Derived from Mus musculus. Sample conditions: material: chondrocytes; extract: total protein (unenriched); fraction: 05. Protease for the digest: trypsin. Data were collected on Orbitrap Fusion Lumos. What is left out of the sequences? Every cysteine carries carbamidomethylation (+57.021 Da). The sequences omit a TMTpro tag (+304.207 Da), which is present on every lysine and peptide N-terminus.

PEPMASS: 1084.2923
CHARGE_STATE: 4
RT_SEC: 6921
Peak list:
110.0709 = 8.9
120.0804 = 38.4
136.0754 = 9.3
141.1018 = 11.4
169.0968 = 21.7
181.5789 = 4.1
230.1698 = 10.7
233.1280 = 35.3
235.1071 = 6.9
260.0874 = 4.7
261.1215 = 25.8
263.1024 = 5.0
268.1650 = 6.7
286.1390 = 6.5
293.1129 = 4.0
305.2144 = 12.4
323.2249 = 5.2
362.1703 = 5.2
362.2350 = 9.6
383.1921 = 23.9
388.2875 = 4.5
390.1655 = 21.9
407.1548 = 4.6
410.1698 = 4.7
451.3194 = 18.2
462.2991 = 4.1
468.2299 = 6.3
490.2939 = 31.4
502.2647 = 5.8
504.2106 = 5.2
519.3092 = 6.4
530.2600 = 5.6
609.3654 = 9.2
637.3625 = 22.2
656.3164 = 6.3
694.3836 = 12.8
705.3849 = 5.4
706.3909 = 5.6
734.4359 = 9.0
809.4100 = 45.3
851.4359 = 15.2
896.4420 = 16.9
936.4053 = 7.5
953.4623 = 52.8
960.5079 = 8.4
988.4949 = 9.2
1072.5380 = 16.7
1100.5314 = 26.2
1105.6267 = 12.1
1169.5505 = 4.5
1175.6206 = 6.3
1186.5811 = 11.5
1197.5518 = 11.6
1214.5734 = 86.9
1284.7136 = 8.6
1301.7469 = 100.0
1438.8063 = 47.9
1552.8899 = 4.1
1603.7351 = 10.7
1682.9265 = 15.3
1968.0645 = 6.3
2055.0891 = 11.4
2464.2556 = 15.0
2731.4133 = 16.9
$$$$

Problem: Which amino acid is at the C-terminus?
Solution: Lysine, K.

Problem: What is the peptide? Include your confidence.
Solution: GQFGDSGFNPYEPAVDFFSGDIMIHPVTNRPADK, high

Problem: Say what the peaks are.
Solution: y(1) 451.3194, y(4) 734.4359, y(7) 1105.6267, y(9) 1301.7469, y(10) 1438.8063, y(12) 1682.9265, y(15) 1968.0645, y(16) 2055.0891, y(19) 2464.2556, y(22) 2731.4133, b(1) 362.2350, b(2) 490.2939, b(3) 637.3625, b(4) 694.3836, b(5) 809.4100, b(6) 896.4420, b(7) 953.4623, b(8) 1100.5314, b(9) 1214.5734, b(12) 1603.7351, y(9)-NH3 1284.7136, b(9)-NH3 1197.5518, a(2) 462.2991, a(3) 609.3654, a(8) 1072.5380, a(9) 1186.5811, internal PA-CO 141.1018, internal PA 169.0968, internal PY-CO 233.1280, internal FS 235.1071, internal GDS 260.0874, internal PY 261.1215, internal DF 263.1024, internal PAV 268.1650, internal AVD 286.1390, internal YE 293.1129, internal VDF 362.1703, internal PAVD 383.1921, internal PYE 390.1655, internal FGDS 407.1548, internal DFF 410.1698, internal NPYE 504.2106, internal PAVDF 530.2600, immonium H 110.0709, immonium F 120.0804, immonium Y 136.0754, whole tag 305.2144

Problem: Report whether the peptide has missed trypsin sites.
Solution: There are none.

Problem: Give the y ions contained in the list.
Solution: y1, y4, y7, y9, y10, y12, y15, y16, y19 and y22.

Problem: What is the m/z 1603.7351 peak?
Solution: Identity of m/z 1603.7351: b(12) - the first 12 residues (GQFGDSGFNPYE), charge 1+.